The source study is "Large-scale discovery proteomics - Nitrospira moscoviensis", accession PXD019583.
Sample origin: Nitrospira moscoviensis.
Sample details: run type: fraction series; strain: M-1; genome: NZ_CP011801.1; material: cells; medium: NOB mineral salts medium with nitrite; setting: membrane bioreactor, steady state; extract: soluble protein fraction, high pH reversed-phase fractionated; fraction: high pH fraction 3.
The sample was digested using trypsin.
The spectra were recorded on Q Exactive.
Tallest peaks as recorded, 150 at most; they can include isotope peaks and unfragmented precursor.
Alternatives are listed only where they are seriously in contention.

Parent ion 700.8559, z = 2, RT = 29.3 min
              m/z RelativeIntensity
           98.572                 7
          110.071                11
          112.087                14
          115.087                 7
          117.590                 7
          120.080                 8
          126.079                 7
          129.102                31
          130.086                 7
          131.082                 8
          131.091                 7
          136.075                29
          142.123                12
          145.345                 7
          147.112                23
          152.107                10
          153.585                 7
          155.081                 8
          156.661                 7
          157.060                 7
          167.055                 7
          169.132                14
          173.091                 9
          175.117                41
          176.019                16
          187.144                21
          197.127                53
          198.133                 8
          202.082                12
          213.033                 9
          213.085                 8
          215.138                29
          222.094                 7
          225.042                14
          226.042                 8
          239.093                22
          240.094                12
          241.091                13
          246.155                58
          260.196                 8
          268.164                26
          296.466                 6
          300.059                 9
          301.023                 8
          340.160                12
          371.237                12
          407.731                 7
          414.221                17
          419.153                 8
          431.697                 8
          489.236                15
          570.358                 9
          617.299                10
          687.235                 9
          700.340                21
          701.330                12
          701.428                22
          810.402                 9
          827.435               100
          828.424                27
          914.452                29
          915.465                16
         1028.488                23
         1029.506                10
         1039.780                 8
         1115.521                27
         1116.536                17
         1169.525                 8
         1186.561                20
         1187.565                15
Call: LTASNSPLQQDAR
ID confidence: near certain
Alternatives: none found
Mods: none; Formula: C57H97N19O22; Calculated mass: 1399.7056 Da; Precursor error: -5.9 ppm; Explained intensity: 42%; Measured neutral mass: 1399.697 Da; Order not fixed by the main ion series: L1-T2, A3-S6, P7-L8, Q10-D11
Ion assignments:
112.09 imm(R-NH3)
155.08 int TA-H2O
173.09 int TA
175.12 y1
187.14 a2
197.13 b2-H2O
198.13 b2-H2O isotope
202.08 int SN
215.14 b2
246.16 y2
268.16 b3-H2O
414.22 y7^2
489.24 y4
617.30 y5
810.40 y7-NH3
827.44 y7
1186.56 y11
1187.57 y11 isotope